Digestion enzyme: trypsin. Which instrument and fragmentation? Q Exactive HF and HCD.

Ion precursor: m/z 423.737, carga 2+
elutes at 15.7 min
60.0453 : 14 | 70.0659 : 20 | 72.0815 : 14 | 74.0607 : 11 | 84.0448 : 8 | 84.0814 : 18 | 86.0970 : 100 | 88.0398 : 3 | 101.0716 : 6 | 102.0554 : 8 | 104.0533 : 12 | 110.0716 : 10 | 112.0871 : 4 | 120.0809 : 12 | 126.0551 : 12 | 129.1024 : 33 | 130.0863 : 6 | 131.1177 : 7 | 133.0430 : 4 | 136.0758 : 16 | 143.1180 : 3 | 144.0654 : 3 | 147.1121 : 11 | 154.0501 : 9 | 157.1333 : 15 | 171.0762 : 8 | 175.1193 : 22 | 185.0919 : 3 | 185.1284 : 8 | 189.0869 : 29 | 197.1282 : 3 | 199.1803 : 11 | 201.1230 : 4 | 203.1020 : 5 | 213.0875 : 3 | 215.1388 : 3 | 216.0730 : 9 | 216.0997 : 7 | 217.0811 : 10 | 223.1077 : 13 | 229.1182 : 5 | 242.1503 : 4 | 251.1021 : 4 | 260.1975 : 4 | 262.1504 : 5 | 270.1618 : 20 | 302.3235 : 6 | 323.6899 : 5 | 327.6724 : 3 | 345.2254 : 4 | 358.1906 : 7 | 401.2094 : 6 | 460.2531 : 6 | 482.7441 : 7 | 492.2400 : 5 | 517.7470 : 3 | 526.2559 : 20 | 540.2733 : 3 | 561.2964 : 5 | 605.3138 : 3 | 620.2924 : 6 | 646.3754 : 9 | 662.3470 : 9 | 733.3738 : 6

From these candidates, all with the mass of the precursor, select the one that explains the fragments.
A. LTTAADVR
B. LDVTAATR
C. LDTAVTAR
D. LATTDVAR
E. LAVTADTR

D

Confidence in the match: 0.99
Explained peaks:
| m/z | ion |
|---|---|
| 72.08 | immonium V |
| 74.06 | immonium T |
| 86.10 | immonium L/I |
| 88.04 | immonium D |
| 112.09 | immonium R-NH3 |
| 157.13 | a2 |
| 175.12 | y1 |
| 185.13 | b2 |
| 345.23 | y3 |
| 358.19 | y7-H2O(2+) |
| 460.25 | y4 |
| 561.30 | y5 |
| 662.35 | y6 |
| 733.37 | y7 |